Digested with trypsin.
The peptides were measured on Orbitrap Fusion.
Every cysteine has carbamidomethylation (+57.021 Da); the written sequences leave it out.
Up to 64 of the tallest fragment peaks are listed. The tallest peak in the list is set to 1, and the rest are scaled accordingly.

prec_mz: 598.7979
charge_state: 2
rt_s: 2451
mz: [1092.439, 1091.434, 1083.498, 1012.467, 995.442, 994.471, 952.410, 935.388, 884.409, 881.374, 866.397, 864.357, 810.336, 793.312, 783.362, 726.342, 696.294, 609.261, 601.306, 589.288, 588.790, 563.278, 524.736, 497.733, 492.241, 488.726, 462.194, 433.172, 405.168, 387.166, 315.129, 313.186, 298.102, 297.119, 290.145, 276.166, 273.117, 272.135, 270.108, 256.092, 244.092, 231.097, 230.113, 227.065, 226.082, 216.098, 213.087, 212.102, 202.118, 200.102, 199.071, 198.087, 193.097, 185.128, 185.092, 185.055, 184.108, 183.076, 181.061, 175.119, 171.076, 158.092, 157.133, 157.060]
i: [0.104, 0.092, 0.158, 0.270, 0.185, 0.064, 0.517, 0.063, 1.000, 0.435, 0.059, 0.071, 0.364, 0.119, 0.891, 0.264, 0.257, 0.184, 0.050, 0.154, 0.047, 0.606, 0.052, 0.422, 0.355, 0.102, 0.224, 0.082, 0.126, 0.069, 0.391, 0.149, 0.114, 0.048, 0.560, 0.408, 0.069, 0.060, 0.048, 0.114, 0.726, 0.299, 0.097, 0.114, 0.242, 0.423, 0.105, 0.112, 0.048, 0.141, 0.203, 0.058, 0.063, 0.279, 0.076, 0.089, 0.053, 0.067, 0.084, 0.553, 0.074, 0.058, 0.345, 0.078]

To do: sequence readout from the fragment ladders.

Converting the precursor at m/z 598.7979 (2+) to neutral mass gives 1195.581 Da.

Stepping through the y ions from the C-terminus, beginning from water plus a proton (19.018):
y1 175.119: +156.101 = R
y2 276.166: +101.047 = T
y4 492.241: +216.075 = perhaps D + T, or E + S (order unknown)
y5 563.278: +71.037 = A
y6 726.342: +163.064 = Y
y7 783.362: +57.020 = G
y8 884.409: +101.047 = T
y9 1012.467: +128.058 = Q
y10 1083.498: +71.031 = A
Last y ion to whole peptide (MH+): 113.09 = L/I

The b ladder begins at 1.007 (a proton) and is read from the N-terminus:
b2 185.128: +184.121 = perhaps A + L/I (order unknown)
b3 313.186: +128.058 = Q

Combined: LAQTGYA<216.075>TR. These steps give only the mass of each gap. Any L could be I.

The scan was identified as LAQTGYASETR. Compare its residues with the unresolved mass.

Gap 216.075 -> SE (216.075)
Whole peptide: calculated 1195.583 Da, measured 1195.581.

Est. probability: 0.99
Peak identities: 157.133 [a2] | 158.092 [y1-NH3] | 175.119 [y1] | 185.128 [b2] | 200.102 [internal AQ] | 202.118 [internal QT-CO] | 212.102 [internal QT-H2O] | 213.087 [internal ET-H2O] | 230.113 [internal QT] | 231.097 [internal ET] | 276.166 [y2] | 313.186 [b3] | 492.241 [y4] | 497.733 [y9-H2O++] | 563.278 [y5] | 726.342 [y6] | 783.362 [y7] | 866.397 [y8-H2O] | 884.409 [y8] | 995.442 [y9-NH3] | 1012.467 [y9] | 1083.498 [y10]
Probable second peptide in the scan: NEAANSFGDDR (2+, m/z 598.25): 244.092 [b2] | 290.145 [y2] | 315.129 [b3] | 462.194 [y4] | 609.261 [y5] | 696.294 [y6] | 810.336 [y7] | 881.374 [y8] | 952.410 [y9]